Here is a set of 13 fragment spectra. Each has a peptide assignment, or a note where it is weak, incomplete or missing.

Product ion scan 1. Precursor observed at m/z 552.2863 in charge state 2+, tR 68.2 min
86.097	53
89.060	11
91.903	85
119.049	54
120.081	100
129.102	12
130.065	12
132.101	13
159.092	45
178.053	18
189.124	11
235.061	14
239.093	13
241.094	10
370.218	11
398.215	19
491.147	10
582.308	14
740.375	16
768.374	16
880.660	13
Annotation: {"132.101": "y1 +L", "189.124": "y2 +G", "398.215": "b4", "582.308": "b6 +PS", "768.374": "b7 +W", "370.218": "a4", "86.097": "Imm-L/I", "120.081": "Imm-F", "159.092": "Imm-W"}
ID: [Formyl]-RGGVPSWFGL
Estimated confidence: strong, 85%

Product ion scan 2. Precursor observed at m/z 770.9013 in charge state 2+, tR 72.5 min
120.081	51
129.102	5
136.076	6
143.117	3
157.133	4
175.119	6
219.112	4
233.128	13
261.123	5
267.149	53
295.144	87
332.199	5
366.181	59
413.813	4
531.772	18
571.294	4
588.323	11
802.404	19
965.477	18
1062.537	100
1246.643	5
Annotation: {"175.119": "y1 +R", "588.323": "y4 +H[Oxidation]FL", "965.477": "y7 +YVD", "1062.537": "y8 +P", "531.772": "y8 2+", "295.144": "b2 +FF", "366.181": "b3 +A", "571.294": "y4-NH3", "267.149": "a2", "219.112": "int(FA)", "233.128": "int(PY-CO)", "261.123": "int(PY)", "332.199": "int(FAL)", "120.081": "Imm-F", "136.076": "Imm-Y"}
ID: FFALPYVDH[Oxidation]FLR
Estimated confidence: moderate, 70%

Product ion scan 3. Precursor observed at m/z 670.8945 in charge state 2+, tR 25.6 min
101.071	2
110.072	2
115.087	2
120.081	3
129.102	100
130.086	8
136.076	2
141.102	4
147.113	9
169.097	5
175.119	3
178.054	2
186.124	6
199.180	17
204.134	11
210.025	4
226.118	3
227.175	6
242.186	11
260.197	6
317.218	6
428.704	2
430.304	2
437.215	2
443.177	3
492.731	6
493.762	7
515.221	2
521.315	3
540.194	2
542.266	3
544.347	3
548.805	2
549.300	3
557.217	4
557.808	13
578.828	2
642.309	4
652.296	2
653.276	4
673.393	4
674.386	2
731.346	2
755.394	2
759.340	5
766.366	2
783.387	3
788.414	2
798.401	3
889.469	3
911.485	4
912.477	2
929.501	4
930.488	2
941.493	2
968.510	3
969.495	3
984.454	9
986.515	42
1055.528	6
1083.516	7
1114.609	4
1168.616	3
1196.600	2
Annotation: none
ID: unknown

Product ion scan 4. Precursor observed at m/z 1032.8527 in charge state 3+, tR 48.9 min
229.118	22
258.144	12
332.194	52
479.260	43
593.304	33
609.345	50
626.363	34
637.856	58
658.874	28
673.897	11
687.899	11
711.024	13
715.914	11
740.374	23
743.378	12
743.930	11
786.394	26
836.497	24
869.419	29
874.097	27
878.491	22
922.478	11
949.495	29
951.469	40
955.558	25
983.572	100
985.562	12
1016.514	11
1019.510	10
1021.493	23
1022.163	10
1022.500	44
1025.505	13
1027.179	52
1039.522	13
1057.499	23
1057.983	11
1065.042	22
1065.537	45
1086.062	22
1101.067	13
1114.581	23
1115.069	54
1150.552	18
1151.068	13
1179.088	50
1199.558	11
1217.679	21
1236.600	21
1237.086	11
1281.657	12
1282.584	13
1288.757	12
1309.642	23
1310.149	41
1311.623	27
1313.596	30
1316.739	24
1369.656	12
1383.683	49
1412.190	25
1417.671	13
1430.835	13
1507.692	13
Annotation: {"332.194": "y3 +GQK", "479.260": "y4 +F", "593.304": "y5 +N", "740.374": "y6 +F", "869.419": "y7 +E", "1039.522": "y9 +AV", "1199.558": "y10 +C[Carbamidomethyl]", "1313.596": "y11 +N", "1507.692": "y12 +H[Carbamidomethyl]", "1057.499": "y17 2+", "229.118": "b2 +EV", "626.363": "b6", "836.497": "b8 +PL", "983.572": "b9 +F", "1217.679": "b11 +PH", "609.345": "b11 2+", "1316.739": "b12 +V", "658.874": "b12 2+", "949.495": "b16 2+", "1065.042": "b18 2+ +C[Carbamidomethyl]A", "1114.581": "b19 2+ +V", "1179.088": "b20 2+ +E", "1309.642": "b22 2+ +FN", "258.144": "y2-NH3", "951.469": "y8-NH3", "1021.493": "y9-H2O", "1022.500": "y9-NH3", "1369.656": "y23-NH3 2+", "1288.757": "a12", "1027.179": "precursor-NH3 3+", "1065.537": "b18 2+ isotope", "1310.149": "b22 2+ isotope"}
ID: EVLAGRPLFPHVLC[Carbamidomethyl]H[Carbamidomethyl]NC[Carbamidomethyl]AVEFNFGQK
Estimated confidence: moderate, 70%

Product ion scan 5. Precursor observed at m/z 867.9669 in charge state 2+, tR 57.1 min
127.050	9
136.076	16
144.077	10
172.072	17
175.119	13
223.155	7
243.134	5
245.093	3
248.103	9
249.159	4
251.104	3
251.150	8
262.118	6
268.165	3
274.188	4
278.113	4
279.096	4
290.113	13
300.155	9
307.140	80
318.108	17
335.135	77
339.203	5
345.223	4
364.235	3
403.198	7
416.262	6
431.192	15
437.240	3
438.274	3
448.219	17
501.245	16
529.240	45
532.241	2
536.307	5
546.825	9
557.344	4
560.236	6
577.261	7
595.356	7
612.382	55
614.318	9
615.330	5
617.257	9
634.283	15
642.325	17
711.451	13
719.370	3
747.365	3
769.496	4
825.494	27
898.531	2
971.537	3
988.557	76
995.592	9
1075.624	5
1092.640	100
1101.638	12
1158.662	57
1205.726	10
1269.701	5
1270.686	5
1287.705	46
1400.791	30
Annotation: {"175.119": "y1 +R", "274.188": "y2 +V", "345.223": "y3 +A", "416.262": "y4 +A", "612.382": "y6 +PV", "711.451": "y7 +V", "825.494": "y8 +N", "988.557": "y9 +Y", "1101.638": "y10 +I", "1158.662": "y11 +G", "1287.705": "y12 +E", "1400.791": "y13 +L", "172.072": "b1 +[Carbamidomethyl]-N", "335.135": "b2 +Y", "448.219": "b3 +L", "577.261": "b4 +E", "634.283": "b5 +G", "747.365": "b6 +I", "595.356": "y6-NH3", "971.537": "y9-NH3", "1269.701": "y12-H2O", "1270.686": "y12-NH3", "318.108": "b2-NH3", "431.192": "b3-NH3", "560.236": "b4-NH3", "617.257": "b5-NH3", "144.077": "a1", "307.140": "a2", "719.370": "a6", "243.134": "int(LE)", "268.165": "int(PVA)", "278.113": "int(YN)", "300.155": "int(LEG)", "339.203": "int(PVAA)", "438.274": "int(PVAAV)", "136.076": "Imm-Y"}
ID: [Carbamidomethyl]-NYLEGIYNVPVAAVR
Estimated confidence: moderate, 70%

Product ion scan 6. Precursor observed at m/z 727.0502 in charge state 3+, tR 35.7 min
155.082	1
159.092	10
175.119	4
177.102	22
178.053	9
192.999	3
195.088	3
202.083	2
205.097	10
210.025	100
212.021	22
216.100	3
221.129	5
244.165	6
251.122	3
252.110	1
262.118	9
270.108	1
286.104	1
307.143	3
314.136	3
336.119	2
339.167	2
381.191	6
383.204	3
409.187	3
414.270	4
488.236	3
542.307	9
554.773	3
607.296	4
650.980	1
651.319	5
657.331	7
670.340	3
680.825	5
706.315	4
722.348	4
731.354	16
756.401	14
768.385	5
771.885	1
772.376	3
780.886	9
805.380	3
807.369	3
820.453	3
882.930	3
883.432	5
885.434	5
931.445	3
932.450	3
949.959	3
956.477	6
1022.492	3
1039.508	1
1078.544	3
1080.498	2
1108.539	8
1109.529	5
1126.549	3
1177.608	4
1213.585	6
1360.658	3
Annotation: {"244.165": "y2 +PK", "820.453": "y7", "1177.608": "y10 +DEL", "252.110": "b2 +GH[Carbamidomethyl]", "195.088": "b3 2+ +H", "488.236": "b4 +V", "159.092": "Imm-W"}
ID: GH[Carbamidomethyl]HVWVTKDELGDYLKPK
Estimated confidence: very weak, 20%
Lower-ranked matches: [Carbamidomethyl]-GHHVWVTKDELGDYLKPK, very weak, 10%; GHH[Carbamidomethyl]VWVTKDELGDYLKPK, very weak, 5%
The site of the modification is ambiguous.

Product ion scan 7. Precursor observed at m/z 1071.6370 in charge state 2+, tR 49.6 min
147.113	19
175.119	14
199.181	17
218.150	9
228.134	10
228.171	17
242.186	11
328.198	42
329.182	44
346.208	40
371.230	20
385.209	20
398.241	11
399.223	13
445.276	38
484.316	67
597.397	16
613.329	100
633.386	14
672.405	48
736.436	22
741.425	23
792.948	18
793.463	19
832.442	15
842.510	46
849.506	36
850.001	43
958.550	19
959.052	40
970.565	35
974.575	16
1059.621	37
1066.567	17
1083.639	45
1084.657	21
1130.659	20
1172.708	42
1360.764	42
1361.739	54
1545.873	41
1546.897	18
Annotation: {"147.113": "y1 +K", "218.150": "y2 +A", "346.208": "y3 +Q", "445.276": "y4 +V", "672.405": "y6 +NL", "842.510": "y8 +GI", "970.565": "y9 +Q", "1083.639": "y10 +I", "1360.764": "y12 +NY", "1545.873": "y13 +K[Carbamidomethyl]", "958.550": "y16 2+ +KEI", "484.316": "b4", "597.397": "b5 +I", "1059.621": "b8 +K[Carbamidomethyl]NY", "1172.708": "b9 +I", "849.506": "b14 2+", "328.198": "y3-H2O", "329.182": "y3-NH3", "199.181": "a2", "228.134": "int(IN)", "242.186": "int(IK)", "371.230": "int(IKE)", "398.241": "int(GINL)", "850.001": "b14 2+ isotope", "959.052": "y16 2+ isotope"}
ID: LIKEIK[Carbamidomethyl]NYIQGINLVQAK
Estimated confidence: strong, 90%

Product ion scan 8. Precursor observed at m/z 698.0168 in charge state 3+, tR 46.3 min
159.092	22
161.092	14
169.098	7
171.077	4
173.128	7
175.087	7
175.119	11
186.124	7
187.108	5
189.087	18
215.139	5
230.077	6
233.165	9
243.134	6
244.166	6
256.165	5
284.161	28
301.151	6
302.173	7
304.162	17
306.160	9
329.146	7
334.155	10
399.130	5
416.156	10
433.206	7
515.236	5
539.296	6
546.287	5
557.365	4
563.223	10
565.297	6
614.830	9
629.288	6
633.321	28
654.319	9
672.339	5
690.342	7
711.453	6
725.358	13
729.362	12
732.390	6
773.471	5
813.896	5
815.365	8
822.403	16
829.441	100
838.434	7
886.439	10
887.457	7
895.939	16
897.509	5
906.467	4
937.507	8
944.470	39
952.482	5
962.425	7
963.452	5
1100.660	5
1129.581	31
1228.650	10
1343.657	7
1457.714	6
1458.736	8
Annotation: {"175.119": "y1 +R", "304.162": "y2 +E", "433.206": "y3 +E", "546.287": "y4 +I", "633.321": "y5 +S", "732.390": "y6 +V", "829.441": "y7 +P", "944.470": "y8 +D", "1129.581": "y9 +K[Carbamidomethyl]", "565.297": "y9 2+", "1228.650": "y10 +V", "614.830": "y10 2+", "672.339": "y11 2+ +D", "1457.714": "y12 +N", "729.362": "y12 2+", "822.403": "y13 2+ +W", "895.939": "y14 2+ +F", "952.482": "y15 2+ +I", "189.087": "b2 +TS", "302.173": "b3 +I", "963.452": "b8", "813.896": "y13-NH3 2+", "171.077": "b2-H2O", "284.161": "b3-H2O", "886.439": "b15-NH3 2+", "161.092": "a2", "169.098": "int(VS-H2O)", "187.108": "int(VS)", "215.139": "int(IE-CO)", "230.077": "int(ND)", "243.134": "int(IE)", "301.151": "int(K[Carbamidomethyl]D)", "306.160": "int(FW-CO)", "329.146": "int(NDV)", "334.155": "int(FW)", "416.156": "int(WND)", "563.223": "int(FWND)", "159.092": "Imm-W"}
ID: TSIFWNDVK[Carbamidomethyl]DPVSIEER
Estimated confidence: moderate, 75%

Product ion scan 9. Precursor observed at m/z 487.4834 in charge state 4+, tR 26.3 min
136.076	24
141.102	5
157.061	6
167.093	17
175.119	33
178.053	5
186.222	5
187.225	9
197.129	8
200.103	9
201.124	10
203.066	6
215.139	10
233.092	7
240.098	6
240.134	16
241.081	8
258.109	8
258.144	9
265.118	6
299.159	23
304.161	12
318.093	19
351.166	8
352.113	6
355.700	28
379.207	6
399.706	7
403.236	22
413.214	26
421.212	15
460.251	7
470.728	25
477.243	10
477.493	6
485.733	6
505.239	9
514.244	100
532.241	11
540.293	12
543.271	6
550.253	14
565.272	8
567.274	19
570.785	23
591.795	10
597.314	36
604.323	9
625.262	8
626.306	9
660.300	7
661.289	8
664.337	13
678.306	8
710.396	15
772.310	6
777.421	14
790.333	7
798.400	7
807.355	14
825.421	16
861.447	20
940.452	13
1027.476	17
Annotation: {"175.119": "y1 +R", "304.161": "y2 +E", "403.236": "y3 +V", "597.314": "y4 +H[Carbamidomethyl]", "299.159": "y4 2+", "710.396": "y5 +L", "355.700": "y5 2+", "825.421": "y6 +D", "413.214": "y6 2+", "940.452": "y7 +D", "470.728": "y7 2+", "1027.476": "y8 +S", "514.244": "y8 2+", "570.785": "y9 2+ +L", "258.144": "b2 +KE", "421.212": "b3 +Y", "550.253": "b4 +E", "678.306": "b5 +Q", "807.355": "b6 +E", "505.239": "y8-H2O 2+", "626.306": "y10-H2O 2+", "240.134": "b2-H2O", "532.241": "b4-H2O", "660.300": "b5-H2O", "661.289": "b5-NH3", "790.333": "b6-NH3", "201.124": "int(LS)", "203.066": "int(SD)", "240.098": "int(EQ-H2O)", "258.109": "int(EQ)", "318.093": "int(SDD)", "136.076": "Imm-Y"}
ID: KEYEQELSDDLH[Carbamidomethyl]VER
Estimated confidence: moderate, 70%

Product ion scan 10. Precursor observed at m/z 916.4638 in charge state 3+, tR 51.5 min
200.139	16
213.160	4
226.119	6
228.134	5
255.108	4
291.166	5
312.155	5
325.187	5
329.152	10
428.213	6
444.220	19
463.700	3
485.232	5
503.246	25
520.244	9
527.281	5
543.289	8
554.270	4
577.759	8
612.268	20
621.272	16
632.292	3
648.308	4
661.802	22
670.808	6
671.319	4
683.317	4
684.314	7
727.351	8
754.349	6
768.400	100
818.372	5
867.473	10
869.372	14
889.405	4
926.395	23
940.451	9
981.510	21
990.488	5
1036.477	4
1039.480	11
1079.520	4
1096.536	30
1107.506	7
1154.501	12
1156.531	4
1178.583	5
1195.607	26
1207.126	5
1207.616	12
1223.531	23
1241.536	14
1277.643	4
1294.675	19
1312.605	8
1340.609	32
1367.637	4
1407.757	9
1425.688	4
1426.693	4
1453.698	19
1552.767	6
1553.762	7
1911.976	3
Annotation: {"444.220": "y4", "543.289": "y5 +V", "768.400": "y7 +PQ", "867.473": "y8 +V", "981.510": "y9 +N", "1096.536": "y10 +D", "1195.607": "y11 +V", "1294.675": "y12 +V", "1407.757": "y13 +I", "329.152": "b2 +D[Carbamidomethyl]R", "554.270": "b4 +PQ", "683.317": "b5 +E", "754.349": "b6 +A", "869.372": "b7 +D", "926.395": "b8 +G", "463.700": "b8 2+", "1039.480": "b9 +I", "520.244": "b9 2+", "1154.501": "b10 +D", "577.759": "b10 2+", "1241.536": "b11 +S", "621.272": "b11 2+", "1340.609": "b12 +V", "670.808": "b12 2+", "1453.698": "b13 +I", "727.351": "b13 2+", "1552.767": "b14 +V", "990.488": "b18 2+", "1079.520": "y10-NH3", "1178.583": "y11-NH3", "1277.643": "y12-NH3", "1223.531": "b11-H2O", "612.268": "b11-H2O 2+", "661.802": "b12-H2O 2+", "1312.605": "a12", "1425.688": "a13", "200.139": "int(QV-CO)", "213.160": "int(VI)", "226.119": "int(PQ)", "228.134": "int(QV)", "325.187": "int(VPQ)", "428.213": "int(VVDN)", "1426.693": "a13 isotope", "1553.762": "b14 isotope"}
ID: D[Carbamidomethyl]RPQEADGIDSVIVVDNVPQVGPDR
Estimated confidence: very weak, 30%
Lower-ranked matches: [Carbamidomethyl]-DRPQEADGIDSVIVVDNVPQVGPDR, very weak, 20%; DRPQE[Carbamidomethyl]ADGIDSVIVVDNVPQVGPDR, very weak, 5%
The site of the modification is ambiguous.

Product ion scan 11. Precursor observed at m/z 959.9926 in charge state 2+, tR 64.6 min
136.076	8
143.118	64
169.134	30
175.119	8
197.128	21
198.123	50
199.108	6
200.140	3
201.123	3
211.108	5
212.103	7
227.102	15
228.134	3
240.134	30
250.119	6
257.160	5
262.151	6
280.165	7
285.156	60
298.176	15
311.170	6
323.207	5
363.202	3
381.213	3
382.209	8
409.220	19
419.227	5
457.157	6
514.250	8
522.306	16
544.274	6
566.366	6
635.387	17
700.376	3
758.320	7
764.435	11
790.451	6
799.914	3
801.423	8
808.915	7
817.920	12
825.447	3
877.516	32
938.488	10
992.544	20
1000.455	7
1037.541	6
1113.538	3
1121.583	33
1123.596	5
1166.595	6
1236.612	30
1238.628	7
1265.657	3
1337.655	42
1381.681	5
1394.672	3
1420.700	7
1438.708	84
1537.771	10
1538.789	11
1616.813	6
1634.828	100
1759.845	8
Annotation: {"175.119": "y1 +R", "262.151": "y2 +S", "409.220": "y3 +F", "522.306": "y4 +I", "635.387": "y5 +I", "764.435": "y6 +E", "877.516": "y7 +L", "992.544": "y8 +D", "1121.583": "y9 +E", "1236.612": "y10 +D", "1337.655": "y11 +T", "1438.708": "y12 +T", "1537.771": "y13 +V", "1634.828": "y14 +P", "817.920": "y14 2+", "285.156": "b2 +[Carbamidomethyl]-LN", "382.209": "b3 +P", "1420.700": "y12-H2O", "1616.813": "y14-H2O", "808.915": "y14-H2O 2+", "143.118": "a1", "257.160": "a2", "169.134": "int(PV-CO)", "197.128": "int(PV)", "201.123": "int(VT)", "212.103": "int(NP)", "280.165": "int(PVT-H2O)", "298.176": "int(PVT)", "311.170": "int(NPV)", "514.250": "int(PVTTD)"}
ID: [Carbamidomethyl]-LNPVTTDEDLEIIFSR
Estimated confidence: moderate, 65%

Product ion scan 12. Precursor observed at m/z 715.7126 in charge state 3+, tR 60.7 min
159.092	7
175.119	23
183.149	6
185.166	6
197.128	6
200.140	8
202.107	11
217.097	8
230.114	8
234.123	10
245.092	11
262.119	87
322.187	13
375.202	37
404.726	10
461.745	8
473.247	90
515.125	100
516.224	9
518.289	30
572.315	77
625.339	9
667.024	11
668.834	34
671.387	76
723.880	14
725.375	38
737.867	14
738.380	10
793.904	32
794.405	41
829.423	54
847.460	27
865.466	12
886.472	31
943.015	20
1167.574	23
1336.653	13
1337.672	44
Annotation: {"175.119": "y1 +R", "473.247": "y4 +PNS", "572.315": "y5 +V", "671.387": "y6 +V", "865.466": "y7 +H[Carbamidomethyl]", "461.745": "y8 2+ +G", "518.289": "y9 2+ +L", "1336.653": "y12 +ADD", "668.834": "y12 2+", "725.375": "y13 2+ +L", "793.904": "y14 2+ +H", "829.423": "y15 2+ +A", "262.119": "b2 +FN", "375.202": "b3 +L", "737.867": "b13 2+", "847.460": "y7-H2O", "245.092": "b2-NH3", "234.123": "a2", "197.128": "int(VP)", "322.187": "int(LAH)", "794.405": "y14 2+ isotope"}
ID: FNLLAHLADDLGH[Carbamidomethyl]VVPNSR
Estimated confidence: very weak, 30%
Lower-ranked matches: FNLLAHLAD[Carbamidomethyl]DLGHVVPNSR, very weak, 20%; FNLLAHLADD[Carbamidomethyl]LGHVVPNSR, very weak, 20%
The site of the modification is ambiguous.

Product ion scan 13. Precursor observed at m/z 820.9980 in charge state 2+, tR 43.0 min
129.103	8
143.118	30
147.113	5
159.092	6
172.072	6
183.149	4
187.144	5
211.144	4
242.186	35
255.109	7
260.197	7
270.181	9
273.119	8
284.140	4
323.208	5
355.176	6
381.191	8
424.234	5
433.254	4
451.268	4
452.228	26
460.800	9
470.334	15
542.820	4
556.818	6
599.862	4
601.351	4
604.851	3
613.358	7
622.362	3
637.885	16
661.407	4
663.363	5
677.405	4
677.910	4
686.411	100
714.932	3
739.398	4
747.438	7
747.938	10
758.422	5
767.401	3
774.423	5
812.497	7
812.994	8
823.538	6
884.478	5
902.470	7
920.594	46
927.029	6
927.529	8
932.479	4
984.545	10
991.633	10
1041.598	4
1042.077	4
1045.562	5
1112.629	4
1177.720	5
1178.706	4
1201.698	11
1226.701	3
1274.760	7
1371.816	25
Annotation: {"147.113": "y1 +K", "260.197": "y2 +L", "470.334": "y4 +PI", "823.538": "y7 +PKQ", "920.594": "y8 +P", "460.800": "y8 2+", "991.633": "y9 +A", "1274.760": "y11 +PW", "637.885": "y11 2+", "1371.816": "y12 +P", "686.411": "y12 2+", "270.181": "b2 +[Carbamidomethyl]-IV", "747.938": "b13 2+", "129.103": "y1-H2O", "143.118": "a1", "242.186": "a2", "183.149": "int(PI-CO)", "211.144": "int(PI)", "284.140": "int(PW)", "323.208": "int(PPK)", "355.176": "int(PWA)", "381.191": "int(PPW)", "451.268": "int(PPKQ)", "452.228": "int(PPWA)", "661.407": "int(PPKQPI)", "159.092": "Imm-W"}
ID: [Carbamidomethyl]-IVPPWAPPKQPILK
Estimated confidence: moderate, 70%

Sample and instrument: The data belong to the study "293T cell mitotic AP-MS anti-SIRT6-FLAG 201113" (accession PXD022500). Species of origin: Homo sapiens. Conditions of this sample: strain: HEK293T; material: cells; treatment: paclitaxel (mitotic arrest); time: mitosis; medium: DMEM with 10% fetal bovine serum; extract: anti-FLAG immunoprecipitation, in-gel digest. Proteins were digested with trypsin. The fragmentation method was HCD, and the measurements were made on Q Exactive HF.